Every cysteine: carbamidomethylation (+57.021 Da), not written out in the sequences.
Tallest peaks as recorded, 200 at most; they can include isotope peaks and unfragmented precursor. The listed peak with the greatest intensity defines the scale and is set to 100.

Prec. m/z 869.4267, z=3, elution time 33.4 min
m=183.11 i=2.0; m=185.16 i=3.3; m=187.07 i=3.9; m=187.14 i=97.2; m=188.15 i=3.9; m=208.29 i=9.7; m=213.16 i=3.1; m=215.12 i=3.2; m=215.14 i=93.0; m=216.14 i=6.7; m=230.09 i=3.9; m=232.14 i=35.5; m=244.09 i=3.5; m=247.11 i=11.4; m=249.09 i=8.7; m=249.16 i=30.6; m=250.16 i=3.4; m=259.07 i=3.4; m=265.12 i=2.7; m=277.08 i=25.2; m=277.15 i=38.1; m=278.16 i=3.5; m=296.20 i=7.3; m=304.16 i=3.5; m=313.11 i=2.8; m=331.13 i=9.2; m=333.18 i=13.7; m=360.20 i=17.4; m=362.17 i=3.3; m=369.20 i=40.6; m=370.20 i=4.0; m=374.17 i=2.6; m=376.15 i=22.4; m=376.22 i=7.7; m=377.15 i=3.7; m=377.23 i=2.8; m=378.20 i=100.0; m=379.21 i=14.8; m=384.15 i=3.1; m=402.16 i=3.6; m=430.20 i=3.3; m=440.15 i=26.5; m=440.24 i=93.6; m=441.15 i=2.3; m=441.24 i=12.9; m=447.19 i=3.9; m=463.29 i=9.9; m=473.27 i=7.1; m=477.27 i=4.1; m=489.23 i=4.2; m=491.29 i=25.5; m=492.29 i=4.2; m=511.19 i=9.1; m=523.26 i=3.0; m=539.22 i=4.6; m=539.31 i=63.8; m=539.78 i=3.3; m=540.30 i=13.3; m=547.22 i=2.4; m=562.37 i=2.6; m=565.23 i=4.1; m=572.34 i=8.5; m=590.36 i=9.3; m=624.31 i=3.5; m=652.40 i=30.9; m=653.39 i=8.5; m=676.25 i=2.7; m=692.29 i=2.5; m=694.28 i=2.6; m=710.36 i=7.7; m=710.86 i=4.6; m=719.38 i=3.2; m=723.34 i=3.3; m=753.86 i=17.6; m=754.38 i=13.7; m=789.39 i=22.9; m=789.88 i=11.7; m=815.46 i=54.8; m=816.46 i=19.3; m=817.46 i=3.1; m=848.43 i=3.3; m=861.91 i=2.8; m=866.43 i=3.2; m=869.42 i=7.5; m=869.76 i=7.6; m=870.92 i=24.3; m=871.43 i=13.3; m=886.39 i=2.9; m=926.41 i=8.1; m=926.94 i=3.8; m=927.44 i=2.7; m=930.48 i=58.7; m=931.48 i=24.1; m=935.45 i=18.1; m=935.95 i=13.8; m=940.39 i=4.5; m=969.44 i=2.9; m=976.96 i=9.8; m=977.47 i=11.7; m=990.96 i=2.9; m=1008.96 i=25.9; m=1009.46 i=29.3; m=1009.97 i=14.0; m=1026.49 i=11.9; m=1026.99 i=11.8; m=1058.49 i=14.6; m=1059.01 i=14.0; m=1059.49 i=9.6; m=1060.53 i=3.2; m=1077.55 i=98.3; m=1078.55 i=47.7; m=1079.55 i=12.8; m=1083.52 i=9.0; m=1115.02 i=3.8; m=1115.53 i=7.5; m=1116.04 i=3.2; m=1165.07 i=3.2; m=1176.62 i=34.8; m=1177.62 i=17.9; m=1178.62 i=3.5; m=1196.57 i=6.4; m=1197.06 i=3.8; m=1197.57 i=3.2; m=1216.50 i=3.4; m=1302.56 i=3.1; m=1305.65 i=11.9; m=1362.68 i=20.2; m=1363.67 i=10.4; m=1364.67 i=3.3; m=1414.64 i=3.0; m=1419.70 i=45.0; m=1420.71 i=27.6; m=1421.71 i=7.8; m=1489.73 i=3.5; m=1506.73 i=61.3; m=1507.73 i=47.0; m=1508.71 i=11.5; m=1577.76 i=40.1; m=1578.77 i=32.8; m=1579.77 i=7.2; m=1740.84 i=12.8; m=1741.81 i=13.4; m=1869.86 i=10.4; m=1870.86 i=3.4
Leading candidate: TLYLVM(+15.99)EYASGGEVFDYLVAHGR (99%)
Mass error: +2.3 ppm
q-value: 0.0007
Residues whose order the peaks leave open: T1-L2, G22-R23
Peaks accounted for:
* 378.20 = b3+
* 1077.55 = y9+
* 187.14 = a2+
* 440.24 = y4+
* 215.14 = b2+
* 539.31 = y5+
* 1506.73 = y14+
* 930.48 = y8+
* 815.46 = y7+
* 1078.55 = y9+ M+1
* 1507.73 = y14+ M+1
* 1419.70 = y13+
* 369.20 = y3+
* 1577.76 = y15+
* 277.15 = int(LY)
* 232.14 = y2+
* 1176.62 = y10+
* 1578.77 = y15+ M+1
* 652.40 = y6+
* 249.16 = int(LY-CO)
* 1009.46 = y18++ M+1
* 1420.71 = y13+ M+1
* 440.15 = int(M(+15.99)EY)
* 1008.96 = y18++
* 491.29 = b4+
* 277.08 = int(M(+15.99)E)
* 931.48 = y8+ M+1
* 789.39 = y15++
* 376.15 = int(VM(+15.99)E)
* 1362.68 = y12+
* 816.46 = y7+ M+1
* 935.45 = y17++
* 1177.62 = y10+ M+1
* 753.86 = y14++
* 360.20 = b3-H2O+
* 379.21 = b3+ M+1
* 1058.49 = y19++
* 1009.97 = y18++ M+2
* 935.95 = y17++ M+1
* 540.30 = y5+ M+1
* 441.24 = y4+ M+1
* 1079.55 = y9+ M+2
* 1740.84 = y16+
* 1026.49 = y19-CH4SO++
* 1305.65 = y11+
* 1026.99 = y19-CH4SO++ M+1
* 977.47 = y18-CH4SO++ M+1
* 789.88 = y15++ M+1
* 247.11 = int(VM(+15.99))
* 1363.67 = y12+ M+1
* 1869.86 = y17+
* 463.29 = a4+
* 976.96 = y18-CH4SO++
* 590.36 = b5+
* 331.13 = int(SGGE)
* 511.19 = int(M(+15.99)EYA)
* 249.09 = int(M(+15.99)E-CO)
* 572.34 = b5-H2O+
* 653.39 = y6+ M+1
* 1421.71 = y13+ M+2
* 376.22 = int(YLV)
* 710.36 = y13++
* 869.76 = precursor+++ M+1
* 869.42 = precursor+++
* 1579.77 = y15+ M+2
* 473.27 = b4-H2O+
* 216.14 = b2+ M+1
* 1196.57 = y21++
* 710.86 = y13++ M+1
* 492.29 = b4+ M+1
* 489.23 = int(LVM(+15.99)E)
* 370.20 = y3+ M+1
* 188.15 = a2+ M+1
* 187.07 = int(GE)
* 1115.02 = y20++
* 926.94 = y17-NH3++
* 377.15 = int(VM(+15.99)E) M+1
* 1178.62 = y10+ M+2
* 244.09 = int(GGE)
* 1489.73 = y14-NH3+
* 278.16 = int(LY) M+1
* 250.16 = int(LY-CO) M+1
* 1870.86 = y17+ M+1
* 259.07 = int(M(+15.99)E-H2O)
* 1364.67 = y12+ M+2
* 362.17 = int(VFD)
* 185.16 = int(LV-CO)
* 848.43 = b7-H2O+
* 215.12 = y2-NH3+
* 1060.53 = y9-NH3+
* 866.43 = b7+
* 719.38 = b6-H2O+
* 213.16 = int(LV)
* 523.26 = int(YLVM(+15.99))
* 861.91 = y16-H2O++
* 927.44 = y17-NH3++ M+1
* 441.15 = int(M(+15.99)EY) M+1

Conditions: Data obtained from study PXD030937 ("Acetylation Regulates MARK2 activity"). Species sampled: Homo sapiens. Conditions of this sample: strain: 293A; material: immunopurified MARK2 gel band from transfected cells; genotype: MARK2-K82R (kinase inactive) overexpression. Proteins were subjected to digestion with trypsin. Fragmentation: HCD; instrument: Q Exactive HF.